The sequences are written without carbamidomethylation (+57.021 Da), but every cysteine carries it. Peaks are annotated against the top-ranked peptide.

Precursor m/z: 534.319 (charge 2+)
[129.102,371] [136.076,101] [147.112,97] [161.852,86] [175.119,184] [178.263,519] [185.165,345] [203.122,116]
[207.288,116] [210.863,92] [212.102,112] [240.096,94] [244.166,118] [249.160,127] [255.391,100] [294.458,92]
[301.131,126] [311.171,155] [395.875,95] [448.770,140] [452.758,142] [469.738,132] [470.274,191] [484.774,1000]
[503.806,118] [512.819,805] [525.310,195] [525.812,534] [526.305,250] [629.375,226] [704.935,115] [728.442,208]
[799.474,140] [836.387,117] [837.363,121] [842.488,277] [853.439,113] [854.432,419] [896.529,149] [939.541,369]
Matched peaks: 175.12: y1, 629.38: y5, 728.44: y6, 842.49: y7, 939.54: y8, 470.27: y8^2, 526.31: b5, 525.81: precursor-NH3^2, 311.17: internal PNV
Putative peptide: KPNVSPK[Carbamyl]VR - probable
Mods: carbamylation on K7
Bonds covered: 6 of 8
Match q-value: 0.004
From protein: Cell growth-regulating nucleolar protein (Lyar, Q08288)
Protein positions: 87-95
Taxon: Mus musculus
Precursor neutral mass: 1066.623 Da

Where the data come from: Sampled organism(s): Mus musculus. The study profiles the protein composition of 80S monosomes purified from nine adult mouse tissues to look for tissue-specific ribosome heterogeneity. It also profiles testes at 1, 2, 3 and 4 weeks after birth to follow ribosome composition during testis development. Proteolytic enzyme: trypsin. MS/MS on Orbitrap Fusion Lumos, fragmentation by HCD.